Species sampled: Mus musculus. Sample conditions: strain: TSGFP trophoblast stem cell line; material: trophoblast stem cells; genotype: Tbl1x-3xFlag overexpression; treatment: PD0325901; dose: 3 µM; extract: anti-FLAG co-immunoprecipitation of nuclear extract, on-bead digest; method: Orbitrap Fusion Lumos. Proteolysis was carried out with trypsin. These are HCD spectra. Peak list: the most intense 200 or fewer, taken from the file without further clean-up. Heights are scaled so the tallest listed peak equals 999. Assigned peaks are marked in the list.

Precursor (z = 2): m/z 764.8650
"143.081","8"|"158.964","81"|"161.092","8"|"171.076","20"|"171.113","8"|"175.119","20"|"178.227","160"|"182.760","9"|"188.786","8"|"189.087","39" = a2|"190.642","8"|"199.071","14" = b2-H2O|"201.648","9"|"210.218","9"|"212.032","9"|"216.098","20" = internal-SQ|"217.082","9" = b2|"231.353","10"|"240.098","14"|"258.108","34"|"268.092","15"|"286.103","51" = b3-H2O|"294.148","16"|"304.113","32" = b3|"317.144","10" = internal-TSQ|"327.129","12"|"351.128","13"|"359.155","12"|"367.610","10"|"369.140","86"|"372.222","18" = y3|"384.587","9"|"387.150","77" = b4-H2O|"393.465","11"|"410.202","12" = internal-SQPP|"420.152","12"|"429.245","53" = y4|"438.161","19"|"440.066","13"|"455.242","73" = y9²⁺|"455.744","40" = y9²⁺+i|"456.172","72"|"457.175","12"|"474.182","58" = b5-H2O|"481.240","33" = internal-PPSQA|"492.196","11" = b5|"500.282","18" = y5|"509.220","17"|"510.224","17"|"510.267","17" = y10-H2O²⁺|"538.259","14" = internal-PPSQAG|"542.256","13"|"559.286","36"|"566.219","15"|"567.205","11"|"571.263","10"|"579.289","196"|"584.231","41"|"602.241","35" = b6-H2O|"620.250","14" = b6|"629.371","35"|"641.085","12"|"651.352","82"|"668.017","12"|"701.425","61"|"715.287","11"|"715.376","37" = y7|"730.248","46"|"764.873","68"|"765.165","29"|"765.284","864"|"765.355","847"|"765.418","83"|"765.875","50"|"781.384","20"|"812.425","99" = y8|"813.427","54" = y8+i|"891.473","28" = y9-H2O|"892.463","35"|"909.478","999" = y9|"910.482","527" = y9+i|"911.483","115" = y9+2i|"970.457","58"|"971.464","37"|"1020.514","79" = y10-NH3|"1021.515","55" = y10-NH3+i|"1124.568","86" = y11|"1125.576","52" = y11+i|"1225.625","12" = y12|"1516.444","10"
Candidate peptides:
1) ESSTSQPPSQAGPQK (99%)
Mods: none; Formula: C62H101N19O26; Theoretical neutral mass: 1527.7165 Da; Share of listed intensity explained: 45%; Cleavages seen: 10 of 14; Source protein: G2 and S phase-expressed protein 1 (Gtse1, Q8R080); Location: 198-212; Species: Mus musculus